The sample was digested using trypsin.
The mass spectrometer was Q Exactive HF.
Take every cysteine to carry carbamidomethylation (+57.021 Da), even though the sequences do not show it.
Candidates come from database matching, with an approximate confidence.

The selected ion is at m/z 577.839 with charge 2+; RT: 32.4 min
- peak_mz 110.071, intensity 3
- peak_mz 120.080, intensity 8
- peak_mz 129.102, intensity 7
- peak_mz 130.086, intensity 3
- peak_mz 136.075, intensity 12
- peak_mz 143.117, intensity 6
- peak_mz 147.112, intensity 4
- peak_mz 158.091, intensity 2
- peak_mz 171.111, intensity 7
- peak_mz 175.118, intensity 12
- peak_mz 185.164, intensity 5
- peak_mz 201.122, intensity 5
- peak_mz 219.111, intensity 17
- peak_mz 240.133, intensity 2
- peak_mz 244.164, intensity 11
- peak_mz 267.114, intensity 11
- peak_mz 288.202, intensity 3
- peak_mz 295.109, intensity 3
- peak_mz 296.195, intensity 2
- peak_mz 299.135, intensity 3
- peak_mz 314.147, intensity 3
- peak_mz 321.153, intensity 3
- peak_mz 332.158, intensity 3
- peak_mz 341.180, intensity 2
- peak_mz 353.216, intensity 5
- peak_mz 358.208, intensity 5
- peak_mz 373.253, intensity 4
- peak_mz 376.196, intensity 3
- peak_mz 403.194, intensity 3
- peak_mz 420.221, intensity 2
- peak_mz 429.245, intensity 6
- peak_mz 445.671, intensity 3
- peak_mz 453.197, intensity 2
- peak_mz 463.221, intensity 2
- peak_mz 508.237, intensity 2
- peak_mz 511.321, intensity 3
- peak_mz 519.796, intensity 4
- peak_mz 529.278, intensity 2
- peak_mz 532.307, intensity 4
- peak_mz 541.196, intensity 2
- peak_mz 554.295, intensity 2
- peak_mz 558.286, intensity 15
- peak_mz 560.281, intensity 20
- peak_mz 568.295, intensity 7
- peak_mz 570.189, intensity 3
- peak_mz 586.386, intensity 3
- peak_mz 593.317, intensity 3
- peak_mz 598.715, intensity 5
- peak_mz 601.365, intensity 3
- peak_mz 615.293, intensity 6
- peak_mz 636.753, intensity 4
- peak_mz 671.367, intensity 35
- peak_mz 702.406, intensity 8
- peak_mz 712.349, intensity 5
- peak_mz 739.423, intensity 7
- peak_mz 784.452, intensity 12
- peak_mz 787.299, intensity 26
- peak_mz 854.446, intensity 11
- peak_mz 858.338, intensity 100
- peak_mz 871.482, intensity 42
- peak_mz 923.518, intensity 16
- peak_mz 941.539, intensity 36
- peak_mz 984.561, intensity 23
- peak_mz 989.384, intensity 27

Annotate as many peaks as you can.
* 147.11 = y1 +K
* 244.16 = y2 +P
* 358.21 = y3 +N
* 429.25 = y4 +A
* 558.29 = y5 +E
* 671.37 = y6 +L
* 784.45 = y7 +I
* 871.48 = y8 +S
* 984.56 = y9 +L
* 171.11 = b2 +AV
* 129.10 = y1-H2O
* 130.09 = y1-NH3
* 341.18 = y3-NH3
* 353.22 = b4-H2O
* 143.12 = a2

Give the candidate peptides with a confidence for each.
AVLSILEANPK (confidence 0.99)

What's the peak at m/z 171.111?
Assignment for m/z 171.111: b2, i.e. the first 2 residues (AV), charge 1+.

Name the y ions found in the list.
y1, y2, y3, y4, y5, y6, y7, y8 and y9.